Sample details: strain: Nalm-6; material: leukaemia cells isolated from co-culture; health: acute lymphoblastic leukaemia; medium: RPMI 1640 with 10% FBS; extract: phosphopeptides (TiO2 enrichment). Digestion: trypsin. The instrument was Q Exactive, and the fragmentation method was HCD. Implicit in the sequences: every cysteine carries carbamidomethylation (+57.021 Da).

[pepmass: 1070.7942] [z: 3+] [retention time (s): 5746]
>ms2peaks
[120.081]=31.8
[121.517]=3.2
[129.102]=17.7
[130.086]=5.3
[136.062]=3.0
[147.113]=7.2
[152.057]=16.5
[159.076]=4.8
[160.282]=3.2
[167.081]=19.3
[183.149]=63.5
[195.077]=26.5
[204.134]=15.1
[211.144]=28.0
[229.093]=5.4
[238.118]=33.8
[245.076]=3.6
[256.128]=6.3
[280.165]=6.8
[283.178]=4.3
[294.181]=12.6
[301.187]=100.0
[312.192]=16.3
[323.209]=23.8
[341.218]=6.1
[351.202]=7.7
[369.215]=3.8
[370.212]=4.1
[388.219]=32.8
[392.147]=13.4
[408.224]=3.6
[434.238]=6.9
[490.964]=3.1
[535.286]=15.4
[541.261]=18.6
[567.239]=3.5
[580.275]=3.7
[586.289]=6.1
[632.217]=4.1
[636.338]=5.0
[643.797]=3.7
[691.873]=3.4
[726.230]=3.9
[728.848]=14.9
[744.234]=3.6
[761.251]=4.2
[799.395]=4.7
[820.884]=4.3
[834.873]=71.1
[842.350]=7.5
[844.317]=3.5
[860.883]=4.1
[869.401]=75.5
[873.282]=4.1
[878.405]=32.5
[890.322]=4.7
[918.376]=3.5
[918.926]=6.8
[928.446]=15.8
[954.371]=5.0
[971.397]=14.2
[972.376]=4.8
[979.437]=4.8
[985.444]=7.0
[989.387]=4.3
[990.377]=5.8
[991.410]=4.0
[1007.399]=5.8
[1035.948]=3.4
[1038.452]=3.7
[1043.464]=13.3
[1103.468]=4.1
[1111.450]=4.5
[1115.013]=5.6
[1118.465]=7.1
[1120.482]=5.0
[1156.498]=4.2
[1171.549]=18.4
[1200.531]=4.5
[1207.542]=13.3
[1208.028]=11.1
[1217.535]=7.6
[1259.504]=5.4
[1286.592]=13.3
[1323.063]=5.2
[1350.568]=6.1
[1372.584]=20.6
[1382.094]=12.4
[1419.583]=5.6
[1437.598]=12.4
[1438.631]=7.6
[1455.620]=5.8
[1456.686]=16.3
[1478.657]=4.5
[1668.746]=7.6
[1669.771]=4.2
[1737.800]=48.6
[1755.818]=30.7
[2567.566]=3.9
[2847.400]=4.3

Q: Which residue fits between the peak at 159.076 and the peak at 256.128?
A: The peaks are 97.052 apart, matching proline (P) with residue mass 97.053.

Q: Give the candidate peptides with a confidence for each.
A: ASPITNDGEDEFVPS[Phospho]DGLDKDEYTFSPGK - almost certain, 99%

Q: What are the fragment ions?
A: 147.113 = y1; 204.134 = y2; 301.187 = y3; 388.219 = y4; 535.286 = y5; 636.338 = y6; 799.395 = y7; 928.446 = y8; 1043.464 = y9; 1171.549 = y10; 586.289 = y10++; 1286.592 = y11; 643.797 = y11++; 1456.686 = y13; 728.848 = y13++; 918.376 = y16++; 159.076 = b2; 256.128 = b3; 369.215 = b4; 1455.620 = b26++; 129.102 = y1-H2O; 130.086 = y1-NH3; 283.178 = y3-H2O; 370.212 = y4-H2O; 820.884 = y15-H3PO4++; 1737.800 = y16-H3PO4; 869.401 = y16-H3PO4++; 918.926 = y17-H3PO4++; 1207.542 = y22-H3PO4++; 1372.584 = y25-H3PO4++; 238.118 = b3-H2O; 351.202 = b4-H2O; 1111.450 = b11-H2O; 1259.504 = b12-NH3; 341.218 = a4; 183.149 = internal PI-CO; 211.144 = internal PI; 245.076 = internal ED; 294.181 = internal PIT-H2O; 312.192 = internal PIT; 392.147 = internal DEF; 541.261 = internal PITND; 120.081 = Imm-F

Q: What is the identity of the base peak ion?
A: m/z 301.187 is labelled y3, which refers to the last 3 residues (PGK), charge 1+.

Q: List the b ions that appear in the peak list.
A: b2, b3, b4 and b26.